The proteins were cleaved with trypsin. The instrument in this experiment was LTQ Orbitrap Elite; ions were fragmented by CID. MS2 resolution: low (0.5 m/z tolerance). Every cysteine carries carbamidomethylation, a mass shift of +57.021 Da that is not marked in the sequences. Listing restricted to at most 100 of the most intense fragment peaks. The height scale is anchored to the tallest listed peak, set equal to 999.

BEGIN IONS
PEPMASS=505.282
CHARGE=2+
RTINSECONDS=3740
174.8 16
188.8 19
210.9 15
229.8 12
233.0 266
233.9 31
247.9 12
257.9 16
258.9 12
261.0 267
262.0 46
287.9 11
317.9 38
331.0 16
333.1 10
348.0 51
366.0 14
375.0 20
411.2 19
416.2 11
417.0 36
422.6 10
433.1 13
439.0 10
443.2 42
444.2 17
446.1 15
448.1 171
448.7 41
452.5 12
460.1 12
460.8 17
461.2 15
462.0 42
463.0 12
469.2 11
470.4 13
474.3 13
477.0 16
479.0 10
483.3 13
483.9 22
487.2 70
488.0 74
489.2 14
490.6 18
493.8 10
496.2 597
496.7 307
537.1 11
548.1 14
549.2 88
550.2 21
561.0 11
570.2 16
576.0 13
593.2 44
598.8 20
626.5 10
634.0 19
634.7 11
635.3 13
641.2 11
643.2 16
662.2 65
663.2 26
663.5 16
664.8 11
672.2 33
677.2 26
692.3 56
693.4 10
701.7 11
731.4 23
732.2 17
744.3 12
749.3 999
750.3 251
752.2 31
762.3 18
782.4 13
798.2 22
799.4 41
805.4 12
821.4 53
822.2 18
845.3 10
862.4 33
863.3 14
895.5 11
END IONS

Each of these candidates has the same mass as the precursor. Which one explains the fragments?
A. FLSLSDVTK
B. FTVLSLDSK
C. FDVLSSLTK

Best fit: A
Compare the matched b and y ions: 12 for A, 9 for B and 5 for C.

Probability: 0.99
Peaks accounted for:
462.0	y4
549.2	y5
662.2	y6
749.3	y7
375.0	y7^2
862.4	y8
261.0	b2
348.0	b3
663.2	b6
731.4	y7-H2O
443.2	b4-H2O
233.0	a2
496.2	parent-H2O^2
444.2	b4-H2O M+1
463.0	y4 M+1
550.2	y5 M+1
750.3	y7 M+1